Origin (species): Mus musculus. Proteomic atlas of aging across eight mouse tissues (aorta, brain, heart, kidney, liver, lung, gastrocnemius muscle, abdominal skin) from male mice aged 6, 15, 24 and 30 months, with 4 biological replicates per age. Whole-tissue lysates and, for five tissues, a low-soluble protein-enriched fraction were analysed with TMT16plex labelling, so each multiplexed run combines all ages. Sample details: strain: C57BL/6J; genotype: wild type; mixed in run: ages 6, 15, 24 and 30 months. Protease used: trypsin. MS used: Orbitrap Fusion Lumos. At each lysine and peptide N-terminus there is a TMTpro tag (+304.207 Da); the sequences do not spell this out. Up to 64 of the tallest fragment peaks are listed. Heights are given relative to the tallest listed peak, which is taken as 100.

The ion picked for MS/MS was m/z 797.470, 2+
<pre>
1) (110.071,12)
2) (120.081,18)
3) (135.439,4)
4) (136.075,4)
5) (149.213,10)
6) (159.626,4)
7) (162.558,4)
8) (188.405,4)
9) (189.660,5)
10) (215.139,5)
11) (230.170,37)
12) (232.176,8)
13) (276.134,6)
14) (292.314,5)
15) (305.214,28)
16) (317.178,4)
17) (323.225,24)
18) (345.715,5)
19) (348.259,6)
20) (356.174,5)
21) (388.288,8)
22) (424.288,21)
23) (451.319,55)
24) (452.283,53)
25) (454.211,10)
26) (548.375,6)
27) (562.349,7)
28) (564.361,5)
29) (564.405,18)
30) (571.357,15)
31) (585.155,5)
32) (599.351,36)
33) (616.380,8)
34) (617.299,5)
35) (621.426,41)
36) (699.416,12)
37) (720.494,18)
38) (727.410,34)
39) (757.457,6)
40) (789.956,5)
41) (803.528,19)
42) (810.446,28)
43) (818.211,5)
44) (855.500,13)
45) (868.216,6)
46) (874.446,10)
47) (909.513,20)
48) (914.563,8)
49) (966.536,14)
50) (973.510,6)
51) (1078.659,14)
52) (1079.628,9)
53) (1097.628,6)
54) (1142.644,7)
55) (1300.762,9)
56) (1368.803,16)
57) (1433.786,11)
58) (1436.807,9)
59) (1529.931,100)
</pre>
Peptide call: FFQM[Oxidation]VGLK
Match confidence: 0.99
Lower-ranked matches: none
Modified residues: oxidation on M4 | Elemental formula: C63[13C]14H122N12[15N]4O17S | Explained intensity: 54% | Backbone bonds with an ion: 7 of 7 | Protein's organism: Mus musculus | Observed mass: 1592.925 Da | Stretches of unproven order: none
Assignments:
y_1	451.319
b_1	452.283
y_3	621.426
b_2	599.351
b_3	727.410
b_4-64	810.446
intact tag	305.214
a_1	424.288
b_5-64	909.513
y_5-64	803.528
imm(F)	120.081
y_2	564.405
y_4	720.494
a_2	571.357
y_7-64	1078.659
b_6-64	966.536
a_3	699.416
b_4	874.446
b_7-64	1079.628
b_5	973.510